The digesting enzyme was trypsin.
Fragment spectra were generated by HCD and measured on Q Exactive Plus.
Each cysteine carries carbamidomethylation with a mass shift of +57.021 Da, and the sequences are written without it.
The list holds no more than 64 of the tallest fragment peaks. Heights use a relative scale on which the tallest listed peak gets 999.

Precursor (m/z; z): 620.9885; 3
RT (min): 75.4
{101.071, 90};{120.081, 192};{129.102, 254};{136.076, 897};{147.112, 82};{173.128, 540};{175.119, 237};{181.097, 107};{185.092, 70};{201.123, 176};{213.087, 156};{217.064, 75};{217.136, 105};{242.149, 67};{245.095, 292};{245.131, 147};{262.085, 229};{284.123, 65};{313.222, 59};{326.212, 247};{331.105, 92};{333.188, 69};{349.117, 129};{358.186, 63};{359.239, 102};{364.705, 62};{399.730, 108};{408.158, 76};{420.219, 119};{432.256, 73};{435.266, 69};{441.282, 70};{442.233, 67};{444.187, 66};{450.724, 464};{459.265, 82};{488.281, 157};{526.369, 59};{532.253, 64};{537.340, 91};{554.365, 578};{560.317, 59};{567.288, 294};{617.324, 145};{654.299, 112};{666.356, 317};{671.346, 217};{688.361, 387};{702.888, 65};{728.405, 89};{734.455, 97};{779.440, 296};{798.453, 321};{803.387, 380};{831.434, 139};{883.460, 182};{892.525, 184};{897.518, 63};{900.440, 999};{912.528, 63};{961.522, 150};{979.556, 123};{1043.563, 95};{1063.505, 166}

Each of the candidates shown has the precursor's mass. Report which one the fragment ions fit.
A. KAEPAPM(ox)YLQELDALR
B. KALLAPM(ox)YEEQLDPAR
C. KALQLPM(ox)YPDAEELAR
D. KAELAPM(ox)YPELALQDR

Choose C, KALQLPM(ox)YPDAEELAR. The number of matched b and y ions is 2 for A, 2 for B, 18 for C and 1 for D.

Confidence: 99%
Assignments: [(175.119, "y1"), (359.239, "y3"), (488.281, "y4"), (617.324, "y5"), (688.361, "y6"), (803.387, "y7"), (900.440, "y8"), (450.724, "y8++"), (1063.505, "y9"), (532.253, "y9++"), (654.299, "y11++"), (313.222, "b3"), (441.282, "b4"), (554.365, "b5"), (326.212, "b6++"), (798.453, "b7"), (399.730, "b7++"), (961.522, "b8"), (537.340, "b5-NH3"), (734.455, "b7-CH4SO"), (897.518, "b8-CH4SO"), (526.369, "a5"), (185.092, "PD-CO internal"), (213.087, "PD internal"), (242.149, "LQ internal"), (245.095, "PM(ox) internal"), (284.123, "PDA internal"), (408.158, "PM(ox)Y internal"), (101.071, "immonium Q"), (136.076, "immonium Y")]